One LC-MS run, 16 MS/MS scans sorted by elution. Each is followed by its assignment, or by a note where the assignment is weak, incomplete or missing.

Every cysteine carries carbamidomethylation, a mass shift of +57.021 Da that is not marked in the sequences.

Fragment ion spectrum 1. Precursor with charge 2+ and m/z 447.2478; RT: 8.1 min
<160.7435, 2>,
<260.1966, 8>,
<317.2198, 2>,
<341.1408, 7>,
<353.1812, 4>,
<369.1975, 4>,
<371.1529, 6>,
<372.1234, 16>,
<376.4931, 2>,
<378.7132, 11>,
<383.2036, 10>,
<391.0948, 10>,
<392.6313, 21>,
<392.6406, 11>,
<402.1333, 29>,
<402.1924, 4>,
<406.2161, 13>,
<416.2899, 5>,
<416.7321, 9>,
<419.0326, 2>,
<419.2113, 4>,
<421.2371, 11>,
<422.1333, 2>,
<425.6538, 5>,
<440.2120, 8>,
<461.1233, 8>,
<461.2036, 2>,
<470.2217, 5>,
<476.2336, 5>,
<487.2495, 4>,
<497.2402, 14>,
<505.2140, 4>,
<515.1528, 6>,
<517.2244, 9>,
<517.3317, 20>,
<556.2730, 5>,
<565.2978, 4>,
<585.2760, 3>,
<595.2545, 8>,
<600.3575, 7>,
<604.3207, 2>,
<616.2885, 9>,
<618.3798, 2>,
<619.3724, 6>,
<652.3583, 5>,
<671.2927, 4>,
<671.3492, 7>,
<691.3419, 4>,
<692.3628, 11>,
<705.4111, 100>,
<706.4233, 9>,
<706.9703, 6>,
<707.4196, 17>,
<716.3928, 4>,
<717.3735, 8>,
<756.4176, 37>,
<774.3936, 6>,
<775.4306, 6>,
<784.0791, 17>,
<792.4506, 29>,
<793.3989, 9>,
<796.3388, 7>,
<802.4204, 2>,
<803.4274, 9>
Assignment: TSSSLATVK (tentative)
Assigned peaks:
618.38: y_6
705.41: y_7 +S
792.45: y_8 +S
476.23: b_5
775.43: y_8-NH3

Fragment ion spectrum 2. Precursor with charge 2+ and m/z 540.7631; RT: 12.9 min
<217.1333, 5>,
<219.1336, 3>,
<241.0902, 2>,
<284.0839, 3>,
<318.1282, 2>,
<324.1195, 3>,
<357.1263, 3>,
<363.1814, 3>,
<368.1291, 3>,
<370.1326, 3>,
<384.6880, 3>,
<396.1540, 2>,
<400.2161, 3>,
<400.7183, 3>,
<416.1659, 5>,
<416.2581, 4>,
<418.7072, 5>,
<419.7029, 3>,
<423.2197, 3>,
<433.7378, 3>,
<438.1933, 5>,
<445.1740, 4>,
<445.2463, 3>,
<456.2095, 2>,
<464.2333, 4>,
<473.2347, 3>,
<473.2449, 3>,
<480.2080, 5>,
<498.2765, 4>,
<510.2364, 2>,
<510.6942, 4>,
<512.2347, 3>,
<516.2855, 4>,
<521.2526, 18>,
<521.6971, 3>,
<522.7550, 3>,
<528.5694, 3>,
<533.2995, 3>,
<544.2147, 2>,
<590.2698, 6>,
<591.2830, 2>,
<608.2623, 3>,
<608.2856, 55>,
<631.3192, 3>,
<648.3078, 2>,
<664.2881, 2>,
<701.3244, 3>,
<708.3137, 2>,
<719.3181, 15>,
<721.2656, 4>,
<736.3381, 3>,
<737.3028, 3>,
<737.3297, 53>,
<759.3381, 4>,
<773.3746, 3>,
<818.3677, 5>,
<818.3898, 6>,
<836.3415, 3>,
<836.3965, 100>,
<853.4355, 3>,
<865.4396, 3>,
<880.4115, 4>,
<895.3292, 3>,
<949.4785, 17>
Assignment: MLVESGTTDK (confident)
Molecular formula: C44H77N11O18S
Protein's organism: Homo sapiens
Residues whose order the peaks leave open: T8-K10
Assigned peaks:
363.18: y_3 +TDK
464.23: y_4 +T
521.25: y_5 +G
608.29: y_6 +S
737.33: y_7 +E
836.40: y_8 +V
418.71: y_8 2+
949.48: y_9 +L
473.24: b_4
590.27: y_6-H2O
719.32: y_7-H2O
818.39: y_8-H2O
217.13: a_2
445.25: a_4
318.13: internal-TTD

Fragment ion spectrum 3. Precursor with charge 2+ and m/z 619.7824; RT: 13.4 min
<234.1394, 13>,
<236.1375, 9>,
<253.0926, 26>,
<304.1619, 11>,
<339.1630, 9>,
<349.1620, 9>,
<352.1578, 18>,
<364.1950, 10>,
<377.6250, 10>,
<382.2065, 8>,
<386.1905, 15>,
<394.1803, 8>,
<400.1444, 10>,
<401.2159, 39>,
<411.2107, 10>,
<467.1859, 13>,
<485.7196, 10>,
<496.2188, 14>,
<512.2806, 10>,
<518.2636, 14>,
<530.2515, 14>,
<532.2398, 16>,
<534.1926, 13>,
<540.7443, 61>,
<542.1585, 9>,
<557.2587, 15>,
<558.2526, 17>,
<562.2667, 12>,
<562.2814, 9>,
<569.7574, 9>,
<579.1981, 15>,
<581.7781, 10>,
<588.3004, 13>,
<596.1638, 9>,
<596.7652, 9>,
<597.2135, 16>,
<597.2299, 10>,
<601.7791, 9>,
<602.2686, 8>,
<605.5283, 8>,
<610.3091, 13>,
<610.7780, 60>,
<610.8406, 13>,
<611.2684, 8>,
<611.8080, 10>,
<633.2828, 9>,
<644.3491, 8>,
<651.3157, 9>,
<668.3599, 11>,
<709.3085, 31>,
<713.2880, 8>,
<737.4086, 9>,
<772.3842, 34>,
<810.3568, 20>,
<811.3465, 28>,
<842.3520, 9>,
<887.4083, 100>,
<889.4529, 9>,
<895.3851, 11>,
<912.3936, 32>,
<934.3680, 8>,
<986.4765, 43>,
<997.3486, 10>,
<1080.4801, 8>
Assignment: DHVDELEPER (confident)
Molecular formula: C51H79N15O21
Protein's organism: Homo sapiens
Residues whose order the peaks leave open: E5-L6, E9-R10
Assigned peaks:
304.16: y_2 +ER
401.22: y_3 +P
530.25: y_4 +E
772.38: y_6 +EL
887.41: y_7 +D
986.48: y_8 +V
562.27: y_9 2+ +H
253.09: b_2 +DH
352.16: b_3 +V
467.19: b_4 +D
709.31: b_6 +EL
610.78: p-H2O 2+
611.27: p-NH3 2+

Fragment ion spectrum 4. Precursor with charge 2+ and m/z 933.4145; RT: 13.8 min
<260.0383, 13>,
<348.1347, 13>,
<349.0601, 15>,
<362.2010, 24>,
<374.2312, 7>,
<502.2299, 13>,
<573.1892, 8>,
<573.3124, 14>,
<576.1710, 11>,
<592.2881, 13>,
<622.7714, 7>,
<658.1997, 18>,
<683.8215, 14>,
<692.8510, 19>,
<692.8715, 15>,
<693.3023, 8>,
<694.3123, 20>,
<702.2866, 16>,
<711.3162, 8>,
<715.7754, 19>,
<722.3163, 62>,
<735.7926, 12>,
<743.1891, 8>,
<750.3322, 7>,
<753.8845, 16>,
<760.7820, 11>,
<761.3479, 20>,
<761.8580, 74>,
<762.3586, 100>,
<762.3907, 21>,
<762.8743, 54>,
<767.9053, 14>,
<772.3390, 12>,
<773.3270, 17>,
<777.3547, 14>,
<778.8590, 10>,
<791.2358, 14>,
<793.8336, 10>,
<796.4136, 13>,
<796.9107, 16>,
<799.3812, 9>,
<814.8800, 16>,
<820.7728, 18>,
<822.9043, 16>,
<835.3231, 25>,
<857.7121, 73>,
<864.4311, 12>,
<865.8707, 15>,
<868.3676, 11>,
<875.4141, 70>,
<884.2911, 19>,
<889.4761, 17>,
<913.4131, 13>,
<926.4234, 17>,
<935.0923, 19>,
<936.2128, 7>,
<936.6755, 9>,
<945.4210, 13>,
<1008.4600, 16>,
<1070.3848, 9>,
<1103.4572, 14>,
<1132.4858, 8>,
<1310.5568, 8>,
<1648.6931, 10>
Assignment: RSPTDSDVSLDSEDSGAK (fairly confident)
Molecular formula: C73H120N22O35
Protein's organism: Homo sapiens
Residues whose order the peaks leave open: R1-V8, L10-D11, S12-D14, S15-G16, A17-K18
Assigned peaks:
362.20: y_4
693.30: y_7 +SED
1008.46: y_10 +SLD
945.42: b_9
1648.69: b_16

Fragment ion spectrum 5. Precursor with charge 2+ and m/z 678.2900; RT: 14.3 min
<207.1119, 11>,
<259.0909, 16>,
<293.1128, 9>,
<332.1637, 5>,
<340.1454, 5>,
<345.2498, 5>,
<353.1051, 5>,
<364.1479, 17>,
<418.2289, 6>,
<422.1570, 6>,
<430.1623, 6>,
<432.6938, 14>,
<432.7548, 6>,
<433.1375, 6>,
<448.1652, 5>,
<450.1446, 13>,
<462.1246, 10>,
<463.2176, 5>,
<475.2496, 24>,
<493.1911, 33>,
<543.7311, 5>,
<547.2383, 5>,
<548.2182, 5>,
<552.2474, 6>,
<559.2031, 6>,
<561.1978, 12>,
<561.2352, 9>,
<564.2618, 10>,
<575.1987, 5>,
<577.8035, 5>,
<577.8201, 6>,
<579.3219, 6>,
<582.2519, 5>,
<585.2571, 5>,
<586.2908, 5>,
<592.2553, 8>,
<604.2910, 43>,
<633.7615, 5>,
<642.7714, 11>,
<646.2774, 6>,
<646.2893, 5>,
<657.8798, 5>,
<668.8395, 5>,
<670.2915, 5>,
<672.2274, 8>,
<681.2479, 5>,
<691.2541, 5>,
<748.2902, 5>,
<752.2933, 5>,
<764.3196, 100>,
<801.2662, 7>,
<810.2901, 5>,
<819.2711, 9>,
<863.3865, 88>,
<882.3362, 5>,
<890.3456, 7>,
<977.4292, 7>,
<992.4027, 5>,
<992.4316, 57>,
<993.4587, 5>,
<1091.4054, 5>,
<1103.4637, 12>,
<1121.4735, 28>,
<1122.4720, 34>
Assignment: AYEEVCEGDVGK (confident)
Molecular formula: C56H86N14O23S
Protein's organism: Homo sapiens
Residues whose order the peaks leave open: D9-K12
Assigned peaks:
418.23: y_4
475.25: y_5 +G
604.29: y_6 +E
764.32: y_7 +C
863.39: y_8 +V
992.43: y_9 +E
1121.47: y_10 +E
561.24: y_10 2+
642.77: y_11 2+ +Y
364.15: b_3 +AYE
493.19: b_4 +E
592.26: b_5 +V
752.29: b_6 +C
1103.46: y_10-H2O
633.76: y_11-H2O 2+
207.11: a_2
564.26: a_5
259.09: internal-EE
293.11: internal-YE
422.16: internal-YEE
462.12: internal-CEGD
1122.47: y_10 13C

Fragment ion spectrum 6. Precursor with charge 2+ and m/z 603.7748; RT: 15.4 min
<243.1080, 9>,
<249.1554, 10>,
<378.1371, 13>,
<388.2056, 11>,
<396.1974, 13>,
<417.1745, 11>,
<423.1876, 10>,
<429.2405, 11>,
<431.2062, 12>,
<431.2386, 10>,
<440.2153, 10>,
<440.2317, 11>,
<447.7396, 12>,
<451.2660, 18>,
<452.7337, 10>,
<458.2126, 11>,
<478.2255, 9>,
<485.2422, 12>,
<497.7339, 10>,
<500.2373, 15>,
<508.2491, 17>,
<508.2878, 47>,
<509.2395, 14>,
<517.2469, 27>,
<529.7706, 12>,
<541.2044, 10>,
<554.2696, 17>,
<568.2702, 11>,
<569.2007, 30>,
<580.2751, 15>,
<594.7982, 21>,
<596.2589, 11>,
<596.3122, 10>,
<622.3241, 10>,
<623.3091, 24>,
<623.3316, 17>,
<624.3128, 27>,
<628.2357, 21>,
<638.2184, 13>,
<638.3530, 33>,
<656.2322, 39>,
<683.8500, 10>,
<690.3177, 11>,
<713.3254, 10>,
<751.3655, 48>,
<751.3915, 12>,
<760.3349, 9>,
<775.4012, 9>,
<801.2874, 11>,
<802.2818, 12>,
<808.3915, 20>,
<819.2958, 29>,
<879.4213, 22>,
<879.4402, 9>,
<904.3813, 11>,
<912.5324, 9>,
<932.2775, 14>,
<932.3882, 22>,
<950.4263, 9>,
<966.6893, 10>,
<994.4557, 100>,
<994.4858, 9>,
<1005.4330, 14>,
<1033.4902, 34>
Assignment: (ac)-MEEHSYIQK (confident)
Molecular formula: C52H79N13O18S
Protein's organism: Homo sapiens
Residues whose order the peaks leave open: Q8-K9
Assigned peaks:
638.35: y_5
775.40: y_6 +H
388.21: y_6 2+
452.73: y_7 2+ +E
1033.49: y_8 +E
517.25: y_8 2+
569.20: b_4
656.23: b_5 +S
819.30: b_6 +Y
932.39: b_7 +I
508.25: y_8-H2O 2+
638.22: b_5-H2O
801.29: b_6-H2O
541.20: a_4
628.24: a_5
904.38: a_7

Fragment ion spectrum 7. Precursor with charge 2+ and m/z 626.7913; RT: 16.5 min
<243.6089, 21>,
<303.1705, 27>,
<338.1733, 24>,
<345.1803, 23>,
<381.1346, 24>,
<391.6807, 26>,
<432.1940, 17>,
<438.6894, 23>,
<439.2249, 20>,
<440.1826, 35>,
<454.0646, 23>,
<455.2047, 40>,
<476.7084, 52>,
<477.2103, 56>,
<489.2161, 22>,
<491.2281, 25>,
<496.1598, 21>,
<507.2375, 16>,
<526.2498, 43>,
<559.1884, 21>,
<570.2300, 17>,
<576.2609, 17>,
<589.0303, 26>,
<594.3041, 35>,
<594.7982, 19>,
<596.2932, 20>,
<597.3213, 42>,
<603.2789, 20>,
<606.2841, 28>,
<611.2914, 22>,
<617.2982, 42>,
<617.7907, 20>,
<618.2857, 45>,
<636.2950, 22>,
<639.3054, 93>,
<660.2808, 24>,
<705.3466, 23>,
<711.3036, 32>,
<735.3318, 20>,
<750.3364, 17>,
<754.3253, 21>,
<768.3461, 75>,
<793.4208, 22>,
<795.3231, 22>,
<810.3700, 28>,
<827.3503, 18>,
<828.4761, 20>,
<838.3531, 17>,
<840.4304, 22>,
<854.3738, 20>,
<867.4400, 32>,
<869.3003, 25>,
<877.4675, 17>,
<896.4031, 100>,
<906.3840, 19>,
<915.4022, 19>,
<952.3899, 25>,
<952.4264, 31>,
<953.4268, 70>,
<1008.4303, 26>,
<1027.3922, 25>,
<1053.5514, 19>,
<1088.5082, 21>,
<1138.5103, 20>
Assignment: DLQQEAETYR (leaning)
Assigned peaks:
439.22: y_3 +TYR
639.31: y_5 +AE
768.35: y_6 +E
896.40: y_7 +Q
915.40: b_8
750.34: y_6-H2O

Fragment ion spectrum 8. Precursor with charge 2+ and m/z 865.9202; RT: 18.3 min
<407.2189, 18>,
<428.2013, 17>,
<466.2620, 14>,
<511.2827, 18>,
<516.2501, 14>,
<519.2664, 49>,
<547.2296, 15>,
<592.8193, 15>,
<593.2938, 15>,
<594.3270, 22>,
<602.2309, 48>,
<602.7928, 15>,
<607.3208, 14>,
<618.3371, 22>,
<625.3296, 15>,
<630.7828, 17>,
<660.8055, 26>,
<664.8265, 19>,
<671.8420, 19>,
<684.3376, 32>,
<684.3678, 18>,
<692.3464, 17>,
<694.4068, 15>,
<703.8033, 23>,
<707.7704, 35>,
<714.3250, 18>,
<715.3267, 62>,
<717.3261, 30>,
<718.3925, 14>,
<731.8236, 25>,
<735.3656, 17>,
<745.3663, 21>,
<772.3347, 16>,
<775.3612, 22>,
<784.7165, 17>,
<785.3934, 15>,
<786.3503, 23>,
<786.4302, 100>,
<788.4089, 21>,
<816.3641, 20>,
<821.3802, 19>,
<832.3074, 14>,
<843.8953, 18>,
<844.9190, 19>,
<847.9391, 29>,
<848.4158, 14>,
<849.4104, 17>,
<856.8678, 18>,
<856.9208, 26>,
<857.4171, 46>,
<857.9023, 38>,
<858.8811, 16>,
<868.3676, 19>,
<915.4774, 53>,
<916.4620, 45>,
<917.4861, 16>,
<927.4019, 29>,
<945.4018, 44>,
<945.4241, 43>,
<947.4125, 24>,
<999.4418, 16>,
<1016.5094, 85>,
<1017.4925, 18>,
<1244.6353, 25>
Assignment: AGDKDDITEPAVCALR (fairly confident)
Molecular formula: C71H119N21O27S
Protein's organism: Homo sapiens
Residues whose order the peaks leave open: A1-D5, P10-A11, C13-R16
Assigned peaks:
519.27: y_4
618.34: y_5 +V
786.43: y_7 +PA
915.48: y_8 +E
1016.51: y_9 +T
1244.64: y_11 +DI
602.23: b_6
715.33: b_7 +I
816.36: b_8 +T
945.42: b_9 +E
735.37: y_13-H2O 2+
927.40: b_9-H2O
856.92: p-H2O 2+
857.42: p-NH3 2+

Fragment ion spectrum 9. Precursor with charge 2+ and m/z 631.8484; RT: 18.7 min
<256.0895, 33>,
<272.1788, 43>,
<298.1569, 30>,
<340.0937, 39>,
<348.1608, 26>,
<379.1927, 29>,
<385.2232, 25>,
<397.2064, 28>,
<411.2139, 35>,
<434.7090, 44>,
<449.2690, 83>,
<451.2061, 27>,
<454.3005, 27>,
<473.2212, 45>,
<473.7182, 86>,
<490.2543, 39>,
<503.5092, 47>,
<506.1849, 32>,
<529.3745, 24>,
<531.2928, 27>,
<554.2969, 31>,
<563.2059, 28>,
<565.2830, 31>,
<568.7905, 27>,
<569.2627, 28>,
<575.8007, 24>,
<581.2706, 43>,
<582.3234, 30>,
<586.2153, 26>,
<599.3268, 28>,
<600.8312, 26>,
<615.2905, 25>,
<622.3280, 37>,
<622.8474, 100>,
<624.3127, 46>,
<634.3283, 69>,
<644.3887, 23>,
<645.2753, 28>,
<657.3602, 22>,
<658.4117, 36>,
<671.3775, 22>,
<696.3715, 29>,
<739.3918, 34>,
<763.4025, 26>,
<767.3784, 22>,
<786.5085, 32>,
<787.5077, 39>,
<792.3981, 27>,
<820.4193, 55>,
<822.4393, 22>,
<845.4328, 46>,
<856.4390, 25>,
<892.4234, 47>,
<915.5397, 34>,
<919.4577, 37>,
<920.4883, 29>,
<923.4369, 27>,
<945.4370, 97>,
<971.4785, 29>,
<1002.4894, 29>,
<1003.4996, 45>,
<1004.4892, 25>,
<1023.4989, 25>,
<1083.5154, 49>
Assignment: EAFEKEVGIIK (confident)
Molecular formula: C58H95N13O18
Protein's organism: Homo sapiens
Residues whose order the peaks leave open: E1-F3, V7-I9, I10-K11
Assigned peaks:
529.37: y_5
658.41: y_6 +E
786.51: y_7 +K
915.54: y_8 +E
348.16: b_3 +EAF
1003.50: b_9
449.27: y_8-H2O 2+
622.85: p-H2O 2+

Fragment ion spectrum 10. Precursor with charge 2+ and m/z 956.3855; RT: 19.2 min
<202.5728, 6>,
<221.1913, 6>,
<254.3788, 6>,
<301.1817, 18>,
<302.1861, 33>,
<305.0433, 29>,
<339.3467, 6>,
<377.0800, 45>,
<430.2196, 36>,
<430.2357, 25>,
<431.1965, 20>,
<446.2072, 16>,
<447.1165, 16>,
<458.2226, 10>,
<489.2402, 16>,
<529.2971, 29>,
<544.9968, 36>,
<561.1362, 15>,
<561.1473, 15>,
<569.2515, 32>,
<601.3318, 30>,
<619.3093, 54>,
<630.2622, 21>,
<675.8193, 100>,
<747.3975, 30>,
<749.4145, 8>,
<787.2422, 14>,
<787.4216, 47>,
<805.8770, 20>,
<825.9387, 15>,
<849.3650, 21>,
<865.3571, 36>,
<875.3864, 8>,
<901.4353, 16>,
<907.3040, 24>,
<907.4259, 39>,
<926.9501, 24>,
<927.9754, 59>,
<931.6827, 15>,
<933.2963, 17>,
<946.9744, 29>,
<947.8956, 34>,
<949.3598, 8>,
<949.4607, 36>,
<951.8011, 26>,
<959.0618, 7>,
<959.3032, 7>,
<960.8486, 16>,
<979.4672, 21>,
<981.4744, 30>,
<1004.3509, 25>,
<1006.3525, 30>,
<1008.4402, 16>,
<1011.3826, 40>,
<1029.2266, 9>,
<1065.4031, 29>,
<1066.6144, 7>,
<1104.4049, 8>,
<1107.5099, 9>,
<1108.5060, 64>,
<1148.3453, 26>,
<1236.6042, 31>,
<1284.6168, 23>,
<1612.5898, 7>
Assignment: unknown

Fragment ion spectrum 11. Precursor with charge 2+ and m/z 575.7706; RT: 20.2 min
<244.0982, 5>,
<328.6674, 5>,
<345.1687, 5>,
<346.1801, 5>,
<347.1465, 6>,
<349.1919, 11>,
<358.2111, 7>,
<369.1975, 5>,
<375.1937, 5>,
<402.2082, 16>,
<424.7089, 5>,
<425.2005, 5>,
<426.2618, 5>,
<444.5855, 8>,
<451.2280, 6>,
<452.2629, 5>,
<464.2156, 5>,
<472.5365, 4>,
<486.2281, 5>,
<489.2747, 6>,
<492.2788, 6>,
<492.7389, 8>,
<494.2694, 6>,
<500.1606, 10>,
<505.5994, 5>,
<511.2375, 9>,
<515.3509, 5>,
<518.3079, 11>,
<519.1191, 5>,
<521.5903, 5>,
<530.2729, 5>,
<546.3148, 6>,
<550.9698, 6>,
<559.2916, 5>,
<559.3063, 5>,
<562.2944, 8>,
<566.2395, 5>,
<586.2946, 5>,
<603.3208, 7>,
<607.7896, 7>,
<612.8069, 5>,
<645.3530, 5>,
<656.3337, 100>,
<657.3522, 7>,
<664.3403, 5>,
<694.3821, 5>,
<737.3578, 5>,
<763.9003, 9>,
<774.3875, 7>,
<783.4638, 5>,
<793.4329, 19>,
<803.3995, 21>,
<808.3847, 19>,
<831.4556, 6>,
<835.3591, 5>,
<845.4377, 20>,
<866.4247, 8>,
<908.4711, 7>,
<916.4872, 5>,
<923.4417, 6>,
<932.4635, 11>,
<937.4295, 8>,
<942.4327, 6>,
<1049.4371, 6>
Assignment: SMSAEDLLER (fairly confident)
Molecular formula: C46H79N13O19S
Protein's organism: Homo sapiens
Residues whose order the peaks leave open: S1-M2, D6-R10
Assigned peaks:
645.35: y_5
774.39: y_6 +E
845.44: y_7 +A
932.46: y_8 +S

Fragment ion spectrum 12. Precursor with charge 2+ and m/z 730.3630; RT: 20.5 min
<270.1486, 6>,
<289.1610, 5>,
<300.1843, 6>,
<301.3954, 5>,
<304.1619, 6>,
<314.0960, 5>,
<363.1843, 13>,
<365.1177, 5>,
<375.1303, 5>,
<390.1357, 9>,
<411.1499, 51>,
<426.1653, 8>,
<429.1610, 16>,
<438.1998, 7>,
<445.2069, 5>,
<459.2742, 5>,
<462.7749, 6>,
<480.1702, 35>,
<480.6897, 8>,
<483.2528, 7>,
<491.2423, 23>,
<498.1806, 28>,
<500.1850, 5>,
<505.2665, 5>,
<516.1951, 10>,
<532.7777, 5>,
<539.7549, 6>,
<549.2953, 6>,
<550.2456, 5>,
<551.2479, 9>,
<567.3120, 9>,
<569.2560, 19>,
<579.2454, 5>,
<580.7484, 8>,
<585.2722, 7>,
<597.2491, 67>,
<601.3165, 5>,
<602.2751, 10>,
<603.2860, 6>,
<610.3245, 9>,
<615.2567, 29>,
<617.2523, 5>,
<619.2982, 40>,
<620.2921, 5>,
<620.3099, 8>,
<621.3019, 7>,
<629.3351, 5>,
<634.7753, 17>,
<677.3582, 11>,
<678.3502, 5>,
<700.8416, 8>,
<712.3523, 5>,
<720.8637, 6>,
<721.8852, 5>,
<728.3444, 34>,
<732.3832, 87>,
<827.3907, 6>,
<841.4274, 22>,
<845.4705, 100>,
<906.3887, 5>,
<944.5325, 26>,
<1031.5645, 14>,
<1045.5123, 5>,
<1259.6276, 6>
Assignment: (pyro)-QESTSVLLQQSEK (confident)
Molecular formula: C61H102N16O25
Protein's organism: Homo sapiens
Residues whose order the peaks leave open: Q1-E2, S3-T4, S11-K13
Assigned peaks:
363.18: y_3 +SEK
491.24: y_4 +Q
619.30: y_5 +Q
732.38: y_6 +L
845.47: y_7 +L
944.53: y_8 +V
1031.56: y_9 +S
610.32: y_11 2+ +ST
429.16: b_4
516.20: b_5 +S
615.26: b_6 +V
728.34: b_7 +L
841.43: b_8 +L
602.28: y_5-NH3
601.32: y_11-H2O 2+
411.15: b_4-H2O
498.18: b_5-H2O
597.25: b_6-H2O

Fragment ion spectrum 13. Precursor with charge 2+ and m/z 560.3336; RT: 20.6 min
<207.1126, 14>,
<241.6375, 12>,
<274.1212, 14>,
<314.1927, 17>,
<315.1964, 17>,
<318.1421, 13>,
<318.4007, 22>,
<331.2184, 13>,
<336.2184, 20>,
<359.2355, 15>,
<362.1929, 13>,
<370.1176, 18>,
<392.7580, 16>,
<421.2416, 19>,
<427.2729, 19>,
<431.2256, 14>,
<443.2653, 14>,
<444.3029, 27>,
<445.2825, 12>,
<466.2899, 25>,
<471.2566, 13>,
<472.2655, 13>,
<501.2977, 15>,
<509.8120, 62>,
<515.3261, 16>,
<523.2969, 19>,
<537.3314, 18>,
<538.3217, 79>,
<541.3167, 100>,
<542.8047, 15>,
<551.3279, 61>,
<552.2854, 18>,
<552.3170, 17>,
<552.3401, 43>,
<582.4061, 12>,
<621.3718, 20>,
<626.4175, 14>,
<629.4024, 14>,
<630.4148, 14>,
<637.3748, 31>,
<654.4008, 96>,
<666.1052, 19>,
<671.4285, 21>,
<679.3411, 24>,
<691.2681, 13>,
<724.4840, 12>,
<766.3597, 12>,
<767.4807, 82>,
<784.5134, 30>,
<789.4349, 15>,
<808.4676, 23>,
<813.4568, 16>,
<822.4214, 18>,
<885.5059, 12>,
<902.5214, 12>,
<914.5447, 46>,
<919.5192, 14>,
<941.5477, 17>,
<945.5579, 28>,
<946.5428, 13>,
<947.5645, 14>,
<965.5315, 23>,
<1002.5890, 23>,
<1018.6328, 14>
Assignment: TSFLLNLRR (confident)
Molecular formula: C50H86N16O13
Protein's organism: Homo sapiens
Residues whose order the peaks leave open: L5-N6
Assigned peaks:
331.22: y_2 +RR
444.30: y_3 +L
671.43: y_5 +LN
336.22: y_5 2+
784.51: y_6 +L
392.76: y_6 2+
466.29: y_7 2+ +F
1018.63: y_8 +S
509.81: y_8 2+
789.43: b_7
945.56: b_8 +R
314.19: y_2-NH3
427.27: y_3-NH3
541.32: y_4-NH3
654.40: y_5-NH3
767.48: y_6-NH3
914.54: y_7-NH3
501.30: y_8-NH3 2+
318.14: b_3-H2O
431.23: b_4-H2O
551.33: p-H2O 2+

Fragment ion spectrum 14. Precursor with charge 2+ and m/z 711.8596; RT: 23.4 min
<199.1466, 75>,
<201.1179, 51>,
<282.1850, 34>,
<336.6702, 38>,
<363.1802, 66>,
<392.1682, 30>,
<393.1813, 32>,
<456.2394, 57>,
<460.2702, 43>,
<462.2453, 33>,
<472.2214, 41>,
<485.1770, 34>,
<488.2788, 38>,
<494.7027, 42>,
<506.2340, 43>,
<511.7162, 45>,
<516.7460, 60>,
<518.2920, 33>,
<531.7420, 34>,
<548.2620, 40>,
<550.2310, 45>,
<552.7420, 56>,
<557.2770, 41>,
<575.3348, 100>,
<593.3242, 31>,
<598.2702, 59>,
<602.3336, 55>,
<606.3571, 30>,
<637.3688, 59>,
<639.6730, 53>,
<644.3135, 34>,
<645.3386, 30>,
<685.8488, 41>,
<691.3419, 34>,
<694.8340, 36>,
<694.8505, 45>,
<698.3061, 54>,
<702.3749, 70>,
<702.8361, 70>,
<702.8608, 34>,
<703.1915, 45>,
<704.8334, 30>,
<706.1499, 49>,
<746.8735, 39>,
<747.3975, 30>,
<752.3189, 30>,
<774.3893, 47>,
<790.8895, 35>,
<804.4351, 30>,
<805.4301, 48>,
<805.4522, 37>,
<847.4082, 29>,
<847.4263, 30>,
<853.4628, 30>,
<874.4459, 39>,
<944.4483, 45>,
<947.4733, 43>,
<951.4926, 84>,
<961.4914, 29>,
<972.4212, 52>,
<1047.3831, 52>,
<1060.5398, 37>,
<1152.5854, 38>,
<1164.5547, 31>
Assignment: unknown

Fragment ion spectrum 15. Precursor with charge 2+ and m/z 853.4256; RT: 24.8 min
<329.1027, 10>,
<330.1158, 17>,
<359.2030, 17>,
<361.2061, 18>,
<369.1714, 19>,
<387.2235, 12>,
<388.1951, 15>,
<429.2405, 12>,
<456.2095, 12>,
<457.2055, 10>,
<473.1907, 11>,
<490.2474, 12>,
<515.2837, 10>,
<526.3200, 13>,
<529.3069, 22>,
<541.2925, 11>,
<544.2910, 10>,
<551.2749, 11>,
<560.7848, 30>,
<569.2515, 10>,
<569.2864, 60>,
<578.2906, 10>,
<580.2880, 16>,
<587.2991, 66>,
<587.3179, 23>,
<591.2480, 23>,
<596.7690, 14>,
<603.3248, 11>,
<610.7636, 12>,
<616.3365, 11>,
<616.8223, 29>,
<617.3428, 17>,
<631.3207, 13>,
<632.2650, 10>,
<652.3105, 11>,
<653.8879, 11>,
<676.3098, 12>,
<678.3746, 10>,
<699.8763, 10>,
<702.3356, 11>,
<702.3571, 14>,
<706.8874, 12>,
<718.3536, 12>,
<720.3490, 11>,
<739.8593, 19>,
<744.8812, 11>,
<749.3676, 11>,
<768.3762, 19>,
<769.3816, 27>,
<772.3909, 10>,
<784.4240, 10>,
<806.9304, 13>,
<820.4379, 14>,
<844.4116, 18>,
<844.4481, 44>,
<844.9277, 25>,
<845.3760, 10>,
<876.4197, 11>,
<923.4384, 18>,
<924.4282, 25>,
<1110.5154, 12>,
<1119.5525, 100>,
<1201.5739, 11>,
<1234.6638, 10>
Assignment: none found

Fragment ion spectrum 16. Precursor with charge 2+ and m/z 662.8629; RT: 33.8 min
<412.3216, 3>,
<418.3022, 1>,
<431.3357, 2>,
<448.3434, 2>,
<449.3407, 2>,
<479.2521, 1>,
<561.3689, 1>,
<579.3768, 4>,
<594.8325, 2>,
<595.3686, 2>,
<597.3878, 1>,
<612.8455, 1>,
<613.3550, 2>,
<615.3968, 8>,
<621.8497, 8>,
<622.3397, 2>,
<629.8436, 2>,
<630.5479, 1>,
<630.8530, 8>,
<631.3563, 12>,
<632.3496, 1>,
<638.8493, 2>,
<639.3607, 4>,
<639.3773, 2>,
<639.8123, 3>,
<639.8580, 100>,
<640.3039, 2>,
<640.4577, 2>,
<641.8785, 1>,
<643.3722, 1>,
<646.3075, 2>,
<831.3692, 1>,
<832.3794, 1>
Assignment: none found

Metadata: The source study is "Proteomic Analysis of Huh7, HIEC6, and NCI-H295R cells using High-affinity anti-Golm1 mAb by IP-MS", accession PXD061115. The sample was sourced from Homo sapiens. Sample details: strain: HIEC-6; treatment: control IgG pull-down; extract: immunoprecipitation. Peptides were produced with trypsin as the protease. Analysis was carried out on Bruker Daltonics timsTOF series.